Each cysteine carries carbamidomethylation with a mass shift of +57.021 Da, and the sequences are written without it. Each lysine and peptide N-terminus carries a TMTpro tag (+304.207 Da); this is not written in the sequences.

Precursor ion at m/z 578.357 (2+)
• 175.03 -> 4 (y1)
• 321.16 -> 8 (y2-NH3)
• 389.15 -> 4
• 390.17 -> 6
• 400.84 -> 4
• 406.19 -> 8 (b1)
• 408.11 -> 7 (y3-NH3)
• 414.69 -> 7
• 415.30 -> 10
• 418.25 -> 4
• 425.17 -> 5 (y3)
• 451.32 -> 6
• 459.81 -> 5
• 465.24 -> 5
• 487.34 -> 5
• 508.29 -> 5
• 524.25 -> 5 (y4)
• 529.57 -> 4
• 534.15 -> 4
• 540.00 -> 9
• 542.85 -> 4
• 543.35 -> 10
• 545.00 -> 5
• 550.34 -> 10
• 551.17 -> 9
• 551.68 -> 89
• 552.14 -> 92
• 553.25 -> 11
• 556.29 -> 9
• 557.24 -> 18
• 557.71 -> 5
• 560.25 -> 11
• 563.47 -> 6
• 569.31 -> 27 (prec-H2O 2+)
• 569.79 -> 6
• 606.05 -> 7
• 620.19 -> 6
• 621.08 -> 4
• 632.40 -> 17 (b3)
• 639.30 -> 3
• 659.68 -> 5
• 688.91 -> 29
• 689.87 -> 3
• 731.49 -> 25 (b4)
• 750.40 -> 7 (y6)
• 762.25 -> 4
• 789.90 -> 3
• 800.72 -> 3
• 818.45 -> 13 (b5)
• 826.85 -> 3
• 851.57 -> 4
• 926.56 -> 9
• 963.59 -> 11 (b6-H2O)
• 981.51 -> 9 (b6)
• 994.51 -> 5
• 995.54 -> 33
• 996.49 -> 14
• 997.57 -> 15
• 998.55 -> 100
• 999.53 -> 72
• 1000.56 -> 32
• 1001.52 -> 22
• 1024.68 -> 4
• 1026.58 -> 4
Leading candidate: TLLVSYR (very likely)
Modified residues: only the fixed ones | Matched intensity: 16% | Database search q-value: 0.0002 | Protein match: SnoaL-like domain-containing protein (KY5_2292c, A0A291Q694) | Location: 73-79 | Taxon: Streptomyces formicae | Measured neutral mass: 1154.699 Da

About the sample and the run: The sample was sourced from Streptomyces formicae. The study examines how the formicamycin biosynthetic gene cluster in Streptomyces formicae is regulated by its pathway-specific regulators, including the redox-sensitive MarR-family repressor ForJ. Whole-cell proteomics compared wild type with a forJ deletion mutant grown on solid medium, using TMT16plex multiplexing with high-pH reversed-phase fractionation. Recorded for this sample: material: whole-cell biomass; medium: SFM agar; time: 5 days growth. Digested with trypsin. MS2 spectra: CID, acquired on Orbitrap Eclipse. Fragments were measured at unit resolution, so match them within 0.5 m/z.